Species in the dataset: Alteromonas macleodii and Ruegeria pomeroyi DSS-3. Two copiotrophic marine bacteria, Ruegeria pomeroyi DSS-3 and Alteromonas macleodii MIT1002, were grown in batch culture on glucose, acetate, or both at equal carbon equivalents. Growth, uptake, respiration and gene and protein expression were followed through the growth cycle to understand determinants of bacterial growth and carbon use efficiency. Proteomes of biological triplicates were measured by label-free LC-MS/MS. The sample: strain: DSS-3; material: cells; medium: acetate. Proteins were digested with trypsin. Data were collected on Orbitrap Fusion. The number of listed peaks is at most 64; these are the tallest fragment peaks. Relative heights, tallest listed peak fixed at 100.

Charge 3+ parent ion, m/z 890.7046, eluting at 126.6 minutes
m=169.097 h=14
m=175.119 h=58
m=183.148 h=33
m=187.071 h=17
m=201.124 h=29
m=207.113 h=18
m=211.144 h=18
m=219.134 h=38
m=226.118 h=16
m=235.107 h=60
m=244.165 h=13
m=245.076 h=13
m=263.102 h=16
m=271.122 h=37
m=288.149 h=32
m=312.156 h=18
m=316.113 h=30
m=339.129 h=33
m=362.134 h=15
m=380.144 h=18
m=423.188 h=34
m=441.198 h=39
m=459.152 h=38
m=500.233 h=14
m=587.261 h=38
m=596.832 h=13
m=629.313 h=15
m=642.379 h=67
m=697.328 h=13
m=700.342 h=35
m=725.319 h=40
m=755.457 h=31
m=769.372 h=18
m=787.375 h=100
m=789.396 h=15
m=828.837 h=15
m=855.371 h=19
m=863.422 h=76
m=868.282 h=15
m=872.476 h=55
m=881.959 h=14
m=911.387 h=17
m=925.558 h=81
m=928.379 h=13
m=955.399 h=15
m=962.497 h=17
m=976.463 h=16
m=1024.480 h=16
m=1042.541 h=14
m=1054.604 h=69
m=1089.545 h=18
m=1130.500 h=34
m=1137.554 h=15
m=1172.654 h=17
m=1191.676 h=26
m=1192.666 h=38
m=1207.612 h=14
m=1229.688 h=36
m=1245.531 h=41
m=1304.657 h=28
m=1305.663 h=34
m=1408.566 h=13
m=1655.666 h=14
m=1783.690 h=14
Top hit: MRPSDLSPMDDYMDEAAYTDFIS, fairly high
Modified residues: none; Monoisotopic mass: 2669.0972 Da; Matched intensity: 30%; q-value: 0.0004; From protein: Glycine cleavage system H protein (gcvH-1, Q5LV24); Position in protein: 97-119; Taxon: Ruegeria pomeroyi; Precursor neutral mass: 2669.092 Da; Stretches of unproven order: M1-R2, P3-D5, P8-M9, M13-E15, A16-F21, I22-S23
Explained peaks: 201.12: y2-H2O; 219.13: y2; 271.12: b2-NH3; 288.15: b2; 316.11: int(DEA); 362.13: int(YTD-H2O); 380.14: int(YTD); 459.15: int(PMDD); 500.23: int(PSDLS); 587.26: b5; 700.34: b6; 769.37: b7-H2O; 787.38: b7; 1130.50: b10; 1245.53: b11; 1408.57: b12; 1655.67: y14; 1783.69: b15